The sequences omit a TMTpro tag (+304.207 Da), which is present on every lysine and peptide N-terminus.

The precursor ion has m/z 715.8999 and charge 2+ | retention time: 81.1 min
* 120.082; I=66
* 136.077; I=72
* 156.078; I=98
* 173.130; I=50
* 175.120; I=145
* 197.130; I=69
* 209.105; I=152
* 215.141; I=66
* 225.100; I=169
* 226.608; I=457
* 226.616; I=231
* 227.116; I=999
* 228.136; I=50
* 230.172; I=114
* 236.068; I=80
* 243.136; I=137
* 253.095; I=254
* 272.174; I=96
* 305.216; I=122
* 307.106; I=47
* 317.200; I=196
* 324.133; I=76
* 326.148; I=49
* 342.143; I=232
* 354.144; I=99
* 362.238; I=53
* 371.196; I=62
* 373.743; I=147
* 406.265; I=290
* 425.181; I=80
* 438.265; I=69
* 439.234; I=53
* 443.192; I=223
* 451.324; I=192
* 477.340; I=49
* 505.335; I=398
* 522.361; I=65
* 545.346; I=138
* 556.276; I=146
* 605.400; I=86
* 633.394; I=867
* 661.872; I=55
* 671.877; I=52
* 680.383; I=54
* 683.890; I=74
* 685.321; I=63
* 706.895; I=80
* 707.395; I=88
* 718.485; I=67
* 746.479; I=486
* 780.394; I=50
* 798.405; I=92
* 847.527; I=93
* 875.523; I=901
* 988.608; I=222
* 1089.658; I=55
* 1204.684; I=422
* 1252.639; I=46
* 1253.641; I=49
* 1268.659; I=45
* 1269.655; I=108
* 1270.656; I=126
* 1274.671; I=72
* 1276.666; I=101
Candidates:
1) TVQLELTDHA 0.99
Chemical formula: C56[13C]7H104N14[15N]2O21
Theoretical neutral mass: 1429.7737 Da
Matched intensity: 69%
Bonds covered: 8 of 9
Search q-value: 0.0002
Residues whose order the peaks leave open: H9-A10
Peaks accounted for: 227.116 y2 +HA, 342.143 y3 +D, 443.192 y4 +T, 556.276 y5 +L, 685.321 y6 +E, 798.405 y7 +L, 406.265 b1 +T, 505.335 b2 +V, 633.394 b3 +Q, 746.479 b4 +L, 875.523 b5 +E, 988.608 b6 +L, 1089.658 b7 +T, 1204.684 b8 +D, 209.105 y2-H2O, 324.133 y3-H2O, 425.181 y4-H2O, 780.394 y7-H2O, 477.340 a2, 605.400 a3, 718.485 a4, 847.527 a5, 706.895 parent-H2O 2+, 197.130 int LT-H2O, 215.141 int LT, 225.100 int DH-CO, 228.136 int VQ, 243.136 int LE, 253.095 int DH, 354.144 int TDH, 371.196 int QLE, 305.216 whole tag, 707.395 parent-H2O 2+ isotope

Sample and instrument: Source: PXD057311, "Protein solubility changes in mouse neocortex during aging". The sample material stems from Mus musculus. Sample conditions: run type: fraction series; material: neocortex; fraction: basic pH fraction 54. Enzyme: trypsin. The spectra come from Orbitrap Exploris 480, and fragmentation was by HCD.